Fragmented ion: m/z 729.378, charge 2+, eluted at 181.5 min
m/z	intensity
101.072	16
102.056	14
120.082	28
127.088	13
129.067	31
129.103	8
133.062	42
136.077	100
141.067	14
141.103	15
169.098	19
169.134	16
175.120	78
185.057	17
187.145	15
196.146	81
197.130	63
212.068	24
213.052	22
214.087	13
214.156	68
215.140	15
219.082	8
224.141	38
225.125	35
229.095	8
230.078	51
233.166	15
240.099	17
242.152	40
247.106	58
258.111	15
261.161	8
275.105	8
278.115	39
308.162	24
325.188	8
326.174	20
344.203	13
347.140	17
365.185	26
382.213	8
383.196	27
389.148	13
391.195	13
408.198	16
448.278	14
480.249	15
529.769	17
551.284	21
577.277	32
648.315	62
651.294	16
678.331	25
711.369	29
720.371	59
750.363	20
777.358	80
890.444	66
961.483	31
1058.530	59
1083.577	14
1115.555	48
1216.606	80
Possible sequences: {"QLTGPALEAWTDR": 0.99}
Calculated mass: 1456.7310 Da | From protein: Xylosyltransferase 2 (XYLT2, Q9H1B5) | Protein positions: 802-814 | Taxon: Homo sapiens
Peaks accounted for: {"y1": 175.120, "y3": 391.195, "y4": 577.277, "y5": 648.315, "y6": 777.358, "y7": 890.444, "y8": 961.483, "y9": 1058.530, "y9 2+": 529.769, "y10": 1115.555, "y11": 1216.606, "b2": 242.152, "b2-H2O": 224.141, "b2-NH3": 225.125, "b3-H2O": 325.188, "b3-NH3": 326.174, "b4-H2O": 382.213, "b4-NH3": 383.196, "b5-NH3": 480.249, "b6-NH3": 551.284, "a1": 101.072, "a2": 214.156, "precursor-H2O 2+": 720.371, "internal PA-CO": 141.103, "internal PA": 169.098, "internal LT-CO": 187.145, "internal LT-H2O": 197.130, "internal LT": 215.140, "imm. E": 102.056}

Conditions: Taxonomy: Homo sapiens. Recorded for this sample: material: cell line. The method of fragmentation was HCD.